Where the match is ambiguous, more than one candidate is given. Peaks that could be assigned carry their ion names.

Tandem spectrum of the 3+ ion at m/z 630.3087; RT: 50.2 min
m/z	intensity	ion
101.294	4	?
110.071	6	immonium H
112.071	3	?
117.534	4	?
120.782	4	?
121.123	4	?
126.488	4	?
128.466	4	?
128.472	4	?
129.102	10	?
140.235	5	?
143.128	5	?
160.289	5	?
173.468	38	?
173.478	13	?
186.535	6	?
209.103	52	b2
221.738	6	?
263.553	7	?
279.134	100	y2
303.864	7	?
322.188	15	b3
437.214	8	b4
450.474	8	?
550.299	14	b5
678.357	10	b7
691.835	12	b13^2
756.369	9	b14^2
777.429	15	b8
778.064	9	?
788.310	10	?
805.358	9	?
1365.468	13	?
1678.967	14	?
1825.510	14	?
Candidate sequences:
  AHLDIAGVM[Oxidation]TNKDEVPY - 99%
Molecular formula: C82H129N21O28S; Precursor error: +0.3 ppm; Taxon: Homo sapiens; Stretches of unproven order: A1-H2, A6-G7, M9-D13, P16-Y17

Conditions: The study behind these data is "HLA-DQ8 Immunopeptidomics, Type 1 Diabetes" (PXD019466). Taxon: Homo sapiens. Conditions of this sample: material: B lymphoblastoid cells (EBV-transformed), HLA-DQ8 immunopurified peptides; extract: anti-HLA-DQ immunoaffinity, acid elution. The peptides under study were measured in the absence of a protease digestion step. Instrument for these spectra: Orbitrap Fusion.